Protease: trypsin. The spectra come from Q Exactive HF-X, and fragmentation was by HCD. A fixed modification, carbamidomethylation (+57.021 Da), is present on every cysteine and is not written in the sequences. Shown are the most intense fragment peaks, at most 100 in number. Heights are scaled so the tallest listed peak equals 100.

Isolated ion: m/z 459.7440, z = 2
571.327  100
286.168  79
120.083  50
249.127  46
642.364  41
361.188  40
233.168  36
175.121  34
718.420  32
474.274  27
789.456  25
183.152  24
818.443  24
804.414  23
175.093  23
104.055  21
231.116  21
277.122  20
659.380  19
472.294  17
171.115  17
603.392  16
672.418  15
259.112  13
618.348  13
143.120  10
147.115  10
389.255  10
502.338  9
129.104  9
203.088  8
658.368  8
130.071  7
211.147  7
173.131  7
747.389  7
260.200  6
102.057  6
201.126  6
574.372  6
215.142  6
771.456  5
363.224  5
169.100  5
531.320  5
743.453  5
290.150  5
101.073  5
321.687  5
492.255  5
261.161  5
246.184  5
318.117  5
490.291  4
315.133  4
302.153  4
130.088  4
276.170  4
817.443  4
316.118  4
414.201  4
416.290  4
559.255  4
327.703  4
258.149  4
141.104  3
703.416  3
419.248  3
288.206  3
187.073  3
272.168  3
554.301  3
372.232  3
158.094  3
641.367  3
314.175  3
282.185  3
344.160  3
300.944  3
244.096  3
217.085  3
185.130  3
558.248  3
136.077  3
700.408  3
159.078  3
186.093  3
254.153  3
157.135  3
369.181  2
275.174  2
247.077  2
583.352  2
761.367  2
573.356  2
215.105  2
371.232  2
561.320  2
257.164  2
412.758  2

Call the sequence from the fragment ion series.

The precursor appears at m/z 459.7440 with charge 2+; its neutral mass is 917.473 Da.

The y-ion series, read from the C-terminus, with a start of 19.018 (water plus a proton):
y1 175.121: +156.103 = R
y2 290.150: +115.029 = D
y3 361.188: +71.038 = A
y4 474.274: +113.086 = L/I
y5 571.327: +97.053 = P
y6 642.364: +71.037 = A
What remains between the final y ion and the whole peptide (MH+)? 276.12 = tentatively E + F, order unknown

From these steps alone: <gap 276.12>APLADR. Each L may be isoleucine.

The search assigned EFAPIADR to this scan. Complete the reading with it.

276.12: EF, 276.111 by calculation
Calculated mass 917.461 Da; observed 917.473 Da.

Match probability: 99%
Ions assigned: 175.121 y1 | 290.150 y2 | 361.188 y3 | 474.274 y4 | 571.327 y5 | 286.168 y5++ | 642.364 y6 | 321.687 y6++ | 277.122 b2 | 158.094 y1-NH3 | 344.160 y3-NH3 | 554.301 y5-NH3 | 259.112 b2-H2O | 102.057 a1 | 249.127 a2 | 141.104 AP-CO internal | 157.135 IA-CO internal | 159.078 AD-CO internal | 169.100 AP internal | 183.152 PI-CO internal | 185.130 IA internal | 187.073 AD internal | 211.147 PI internal | 282.185 API internal | 120.083 imm F
Another precursor seems to contribute: IGEGAAMLR, 2+, precursor 459.25. Ions: 171.115 b2 | 288.206 y2 | 419.248 y3 | 618.348 y6 | 747.389 y7 | 804.414 y8